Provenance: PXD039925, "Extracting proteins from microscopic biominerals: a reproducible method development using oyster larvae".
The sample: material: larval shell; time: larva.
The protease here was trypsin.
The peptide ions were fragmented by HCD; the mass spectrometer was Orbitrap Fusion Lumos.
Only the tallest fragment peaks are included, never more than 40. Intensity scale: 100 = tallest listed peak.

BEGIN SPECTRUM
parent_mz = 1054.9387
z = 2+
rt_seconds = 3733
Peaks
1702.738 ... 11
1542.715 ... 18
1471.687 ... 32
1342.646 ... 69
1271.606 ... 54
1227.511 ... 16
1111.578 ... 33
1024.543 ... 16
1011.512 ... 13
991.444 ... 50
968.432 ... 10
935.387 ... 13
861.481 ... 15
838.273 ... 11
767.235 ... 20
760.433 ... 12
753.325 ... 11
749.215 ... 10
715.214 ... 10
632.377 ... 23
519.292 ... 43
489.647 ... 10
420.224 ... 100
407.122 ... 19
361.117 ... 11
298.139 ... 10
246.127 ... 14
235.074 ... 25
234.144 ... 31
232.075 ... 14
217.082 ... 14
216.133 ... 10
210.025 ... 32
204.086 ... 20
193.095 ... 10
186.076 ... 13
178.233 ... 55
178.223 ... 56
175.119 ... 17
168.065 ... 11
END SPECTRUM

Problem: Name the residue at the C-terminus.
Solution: That is lysine (K).

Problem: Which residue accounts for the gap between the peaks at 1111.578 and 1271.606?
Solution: Gap 160.028: cysteine (C) with carbamidomethylation, residue mass 160.031.

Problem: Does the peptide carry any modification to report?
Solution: Yes: oxidation on M1, carbamidomethylation on C5 and carbamidomethylation on C9.

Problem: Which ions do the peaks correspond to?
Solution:
234.144 y2+
420.224 y3+
519.292 y4+
632.377 y5+
760.433 y6+
861.481 y7+
1024.543 y8+
1111.578 y9+
1271.606 y10+
1342.646 y11+
1471.687 y12+
1542.715 y13+
235.074 b2+
407.122 b4+
767.235 b7+
838.273 b8+
216.133 y2-H2O+
749.215 b7-H2O+
232.075 C[+57.0215]A internal
361.117 C[+57.0215]AE internal

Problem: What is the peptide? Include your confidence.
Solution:
1) M[+15.9949]SGDC[+57.0215]AEAC[+57.0215]SYTQLVWSK, probability 0.99